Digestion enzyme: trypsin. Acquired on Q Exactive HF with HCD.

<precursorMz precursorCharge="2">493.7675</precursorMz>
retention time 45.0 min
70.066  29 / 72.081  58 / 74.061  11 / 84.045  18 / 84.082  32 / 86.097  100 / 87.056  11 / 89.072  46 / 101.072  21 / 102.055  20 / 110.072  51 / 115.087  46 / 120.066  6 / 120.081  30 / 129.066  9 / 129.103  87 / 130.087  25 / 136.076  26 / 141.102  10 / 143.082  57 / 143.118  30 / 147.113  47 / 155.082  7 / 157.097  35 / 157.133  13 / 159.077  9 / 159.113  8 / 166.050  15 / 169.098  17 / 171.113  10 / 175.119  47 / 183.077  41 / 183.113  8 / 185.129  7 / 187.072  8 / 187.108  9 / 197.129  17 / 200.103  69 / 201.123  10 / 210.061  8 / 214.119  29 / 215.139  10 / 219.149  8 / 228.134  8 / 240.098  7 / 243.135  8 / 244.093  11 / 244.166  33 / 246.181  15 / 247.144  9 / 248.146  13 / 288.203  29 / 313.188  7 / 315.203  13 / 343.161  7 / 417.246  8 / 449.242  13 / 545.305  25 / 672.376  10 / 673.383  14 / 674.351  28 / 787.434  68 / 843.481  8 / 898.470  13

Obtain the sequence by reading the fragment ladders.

A neutral mass of 985.520 Da follows from the precursor at m/z 493.7675 with charge 2+.

In the y series, reading runs from the C-terminus and begins at water plus a proton (19.018):
y1 175.119: +156.101 = R
y2 288.203: +113.084 = L/I
y3 417.246: +129.043 = E
y4 545.305: +128.059 = Q
y5 674.351: +129.046 = E
y6 787.434: +113.083 = L/I
From the end of the y ladder to the whole peptide (MH+): 199.09 = maybe A + Q; order not shown

b series | from N-terminus | start H+ (1.007):
b2 200.103: +199.096 = maybe A + Q; order not shown
b3 313.188: +113.085 = L/I

Sequence with mass gaps: {199.096}LEQELR. I and L are not distinguished.

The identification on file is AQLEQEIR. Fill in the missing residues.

Gap 199.096 -> AQ (199.096)
The peptide's calculated mass is 985.519 Da.

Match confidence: 99%
Peaks accounted for: y_1 175.119, y_2 288.203, y_3 417.246, y_4 545.305, y_5 674.351, y_6 787.434, b_2 200.103, b_3 313.188, y_7-NH3 898.470, y_7-H2O^2 449.242, b_2-NH3 183.077, imm(E-H2O) 84.045, imm(L/I) 86.097, imm(Q) 101.072, imm(E) 102.055